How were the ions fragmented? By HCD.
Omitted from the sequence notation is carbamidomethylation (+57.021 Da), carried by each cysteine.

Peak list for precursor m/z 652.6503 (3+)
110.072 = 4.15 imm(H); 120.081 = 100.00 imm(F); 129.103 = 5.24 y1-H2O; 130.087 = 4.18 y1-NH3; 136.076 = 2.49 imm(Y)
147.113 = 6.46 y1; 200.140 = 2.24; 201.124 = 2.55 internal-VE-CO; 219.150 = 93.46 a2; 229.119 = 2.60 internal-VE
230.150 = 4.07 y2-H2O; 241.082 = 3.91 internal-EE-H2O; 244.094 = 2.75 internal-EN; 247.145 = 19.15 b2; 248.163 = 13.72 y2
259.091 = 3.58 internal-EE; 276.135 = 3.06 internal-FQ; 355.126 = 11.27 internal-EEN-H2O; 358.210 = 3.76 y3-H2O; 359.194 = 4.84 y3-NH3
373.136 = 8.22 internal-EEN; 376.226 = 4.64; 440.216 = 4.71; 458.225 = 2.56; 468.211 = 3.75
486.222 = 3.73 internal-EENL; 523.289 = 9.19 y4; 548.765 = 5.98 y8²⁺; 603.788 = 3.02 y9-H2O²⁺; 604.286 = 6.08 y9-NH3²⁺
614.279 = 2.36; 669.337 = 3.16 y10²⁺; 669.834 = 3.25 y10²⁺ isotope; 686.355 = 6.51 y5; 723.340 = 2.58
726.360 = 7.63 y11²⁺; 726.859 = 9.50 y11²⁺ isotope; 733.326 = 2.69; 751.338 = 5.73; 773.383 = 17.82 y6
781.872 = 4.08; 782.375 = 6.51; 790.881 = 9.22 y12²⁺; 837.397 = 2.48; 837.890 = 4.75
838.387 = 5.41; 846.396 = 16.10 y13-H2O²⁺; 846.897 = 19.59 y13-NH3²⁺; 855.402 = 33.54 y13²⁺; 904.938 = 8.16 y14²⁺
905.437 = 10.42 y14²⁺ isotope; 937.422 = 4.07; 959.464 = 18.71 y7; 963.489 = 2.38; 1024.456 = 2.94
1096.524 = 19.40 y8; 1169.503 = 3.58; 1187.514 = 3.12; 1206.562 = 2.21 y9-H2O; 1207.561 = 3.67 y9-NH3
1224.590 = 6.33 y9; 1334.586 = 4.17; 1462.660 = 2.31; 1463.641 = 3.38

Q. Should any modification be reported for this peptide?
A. No, nothing to report.

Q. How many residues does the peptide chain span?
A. Number of residues: 15.

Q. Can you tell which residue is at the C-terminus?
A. Lysine, symbol K.

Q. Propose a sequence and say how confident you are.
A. FVEENLQHWSYFQTK
ID confidence: firm, 99%
Also possible: none in contention

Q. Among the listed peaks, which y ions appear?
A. y1, y2, y4, y5, y6, y7, y8, y9, y10, y11, y12, y13 and y14.

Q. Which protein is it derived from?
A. ADP-ribosylhydrolase ARH1 (ADPRH, P54922), residues 212 to 226.